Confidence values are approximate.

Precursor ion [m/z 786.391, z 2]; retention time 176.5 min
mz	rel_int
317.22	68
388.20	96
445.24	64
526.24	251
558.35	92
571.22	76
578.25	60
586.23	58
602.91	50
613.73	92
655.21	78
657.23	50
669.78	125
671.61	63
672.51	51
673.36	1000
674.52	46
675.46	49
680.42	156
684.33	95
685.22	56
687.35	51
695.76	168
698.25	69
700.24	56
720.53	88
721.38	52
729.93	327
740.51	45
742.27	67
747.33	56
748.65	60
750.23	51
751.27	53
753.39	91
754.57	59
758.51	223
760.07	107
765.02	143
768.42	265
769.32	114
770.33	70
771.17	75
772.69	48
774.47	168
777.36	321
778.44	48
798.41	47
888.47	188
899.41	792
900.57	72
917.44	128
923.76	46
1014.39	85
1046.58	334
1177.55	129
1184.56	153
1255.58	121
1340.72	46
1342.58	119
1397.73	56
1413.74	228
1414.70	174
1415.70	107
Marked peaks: y4 (526.24), y5 +E (655.21), y7 +LM (899.41), y8 +D (1014.39), y10 +GL (1184.56), y11 +A (1255.58), b1 +[TMT6plex]-S (317.22), b2 +A (388.20), b3 +G (445.24), b4 +L (558.35), b5 +D (673.36), b7 +LM (917.44), b8 +E (1046.58), b9 +M (1177.55), b10 +Y (1340.72), b11 +G (1397.73), b6-H2O (768.42), a6 (758.51), precursor-H2O 2+ (777.36), b5 M+1 (674.52), y7 M+1 (900.57)
Proposed peptide: [TMT6plex]-SAGLDLMEMYGR
ID confidence: very high, 99%
Chemical formula: C64[13C]4H111N16[15N]O21S2; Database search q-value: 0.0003; Cleavage: one end was not made by the enzyme

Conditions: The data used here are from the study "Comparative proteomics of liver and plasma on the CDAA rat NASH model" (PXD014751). Organism of origin: Rattus norvegicus. The digesting enzyme was trypsin. Spectra were acquired by CID fragmentation; the instrument was Orbitrap Fusion Lumos. Fragments were measured at unit resolution, so match them within 0.5 m/z.